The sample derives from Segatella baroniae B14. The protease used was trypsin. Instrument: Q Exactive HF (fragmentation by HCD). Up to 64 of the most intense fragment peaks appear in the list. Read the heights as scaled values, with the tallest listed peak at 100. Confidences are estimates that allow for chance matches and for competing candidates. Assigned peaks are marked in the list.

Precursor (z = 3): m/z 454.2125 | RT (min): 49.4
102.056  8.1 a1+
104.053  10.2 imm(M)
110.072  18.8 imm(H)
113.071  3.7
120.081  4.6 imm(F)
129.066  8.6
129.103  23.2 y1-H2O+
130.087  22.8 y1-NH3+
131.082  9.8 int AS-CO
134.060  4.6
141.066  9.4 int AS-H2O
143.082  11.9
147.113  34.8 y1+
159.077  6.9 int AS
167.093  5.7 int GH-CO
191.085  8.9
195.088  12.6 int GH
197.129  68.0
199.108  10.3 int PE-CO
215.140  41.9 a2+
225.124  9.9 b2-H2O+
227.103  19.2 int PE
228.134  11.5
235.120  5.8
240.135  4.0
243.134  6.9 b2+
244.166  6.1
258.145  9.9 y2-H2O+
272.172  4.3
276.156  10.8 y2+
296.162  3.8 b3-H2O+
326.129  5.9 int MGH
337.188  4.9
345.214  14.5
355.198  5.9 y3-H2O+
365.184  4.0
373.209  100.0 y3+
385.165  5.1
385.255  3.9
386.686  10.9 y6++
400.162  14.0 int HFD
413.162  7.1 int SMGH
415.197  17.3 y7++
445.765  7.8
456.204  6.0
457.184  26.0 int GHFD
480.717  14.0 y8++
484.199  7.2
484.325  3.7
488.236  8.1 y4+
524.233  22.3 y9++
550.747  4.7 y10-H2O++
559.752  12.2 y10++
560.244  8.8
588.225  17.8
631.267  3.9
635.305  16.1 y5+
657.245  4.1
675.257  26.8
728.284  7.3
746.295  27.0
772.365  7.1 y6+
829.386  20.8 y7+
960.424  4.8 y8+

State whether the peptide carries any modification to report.
No, none.

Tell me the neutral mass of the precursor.
1359.616 Da; that is (m/z − 1.00728) times 3.

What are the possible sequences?
ELASMGHFDPEK
Confidence in the match: 99%

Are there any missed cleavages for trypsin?
The peptide contains none.

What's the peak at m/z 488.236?
m/z 488.236, ion y4+, the last 4 residues (DPEK), charge 1+.